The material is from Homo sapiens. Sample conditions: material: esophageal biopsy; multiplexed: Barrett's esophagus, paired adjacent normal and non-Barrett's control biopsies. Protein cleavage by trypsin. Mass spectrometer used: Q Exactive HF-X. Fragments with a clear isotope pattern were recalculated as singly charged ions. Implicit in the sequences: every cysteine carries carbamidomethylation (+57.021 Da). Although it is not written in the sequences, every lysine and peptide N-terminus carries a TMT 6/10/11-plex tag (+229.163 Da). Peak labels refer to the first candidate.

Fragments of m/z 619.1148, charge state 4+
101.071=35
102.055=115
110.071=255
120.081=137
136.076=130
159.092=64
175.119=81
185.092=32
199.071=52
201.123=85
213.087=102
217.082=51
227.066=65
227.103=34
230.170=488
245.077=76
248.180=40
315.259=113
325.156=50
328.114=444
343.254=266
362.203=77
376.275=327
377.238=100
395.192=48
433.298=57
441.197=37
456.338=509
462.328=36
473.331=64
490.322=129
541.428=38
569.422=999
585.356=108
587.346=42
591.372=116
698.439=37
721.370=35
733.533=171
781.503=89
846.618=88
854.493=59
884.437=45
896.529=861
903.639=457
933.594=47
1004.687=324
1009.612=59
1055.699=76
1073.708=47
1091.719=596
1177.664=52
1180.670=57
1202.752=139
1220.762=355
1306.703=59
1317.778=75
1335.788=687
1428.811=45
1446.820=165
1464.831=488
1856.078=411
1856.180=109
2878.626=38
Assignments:
569.422	b3
896.529	b6
1335.788	y8
1091.719	y6
456.338	b2
1464.831	y9
230.170	intact tag
903.639	y4
328.114	internal PDD
1220.762	y7
376.275	y1
1004.687	y5
343.254	b1
733.533	y2
1446.820	y9-H2O
1202.752	y7-H2O
102.055	imm E
315.259	a1
213.087	internal PD
781.503	b5
846.618	y3
245.077	internal ED
1317.778	y8-H2O
227.066	internal ED-H2O
1009.612	b7
199.071	internal ES-H2O
217.082	internal ES
1073.708	y6-H2O
541.428	a3
441.197	internal LPDD
185.092	internal PD-CO
Peptide candidates:
1) ILLPDDIEDESTGLKK (prob. 0.99)
Mods: only the fixed ones | Molecular formula: C102[13C]12H192N21[15N]3O35 | Precursor mass error: +0.2 ppm | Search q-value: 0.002 | Organism: Homo sapiens | Neutral mass: 2472.430 Da | Peptide ends: one end was not made by the enzyme | Order not fixed by the main ion series: P4-D5